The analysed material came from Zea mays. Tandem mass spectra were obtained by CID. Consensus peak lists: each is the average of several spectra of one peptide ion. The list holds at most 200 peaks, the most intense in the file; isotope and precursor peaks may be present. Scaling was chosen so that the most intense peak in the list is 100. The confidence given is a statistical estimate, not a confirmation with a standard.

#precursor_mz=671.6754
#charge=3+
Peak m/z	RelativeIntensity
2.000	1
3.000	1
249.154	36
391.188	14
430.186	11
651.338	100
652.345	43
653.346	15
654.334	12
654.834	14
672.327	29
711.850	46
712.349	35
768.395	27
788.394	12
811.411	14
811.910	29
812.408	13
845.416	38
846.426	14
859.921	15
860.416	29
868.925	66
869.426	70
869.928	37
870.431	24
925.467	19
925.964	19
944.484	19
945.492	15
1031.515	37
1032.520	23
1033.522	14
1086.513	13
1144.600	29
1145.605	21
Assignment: YLNSIN[Deamidated]YLSVGHPPFYK, firm
Modified residues: deamidation on N6 | Order taken from the database: P13-K17
Peak annotations: 651.34 [y5]; 788.39 [y6]; 845.42 [y7]; 944.48 [y8]; 1031.52 [y9]; 1144.60 [y10]; 654.33 [y11²⁺]; 711.85 [y12²⁺]; 768.40 [y13²⁺]; 811.91 [y14²⁺]; 868.93 [y15²⁺]; 925.47 [y16²⁺]; 391.19 [b3]; 859.92 [y15-H2O²⁺]; 860.42 [y15-NH3²⁺]; 249.15 [a2]; 430.19 [internal NSIN[Deamidated]]; 652.35 [y5 M+1]; 653.35 [y5 M+2]; 654.83 [y11²⁺ M+1]; 712.35 [y12²⁺ M+1]; 812.41 [y14²⁺ M+1]; 846.43 [y7 M+1]; 869.43 [y15²⁺ M+1]; 869.93 [y15²⁺ M+2]; 870.43 [y15²⁺ M+3]; 925.96 [y16²⁺ M+1]; 945.49 [y8 M+1]; 1032.52 [y9 M+1]; 1033.52 [y9 M+2]; 1145.61 [y10 M+1]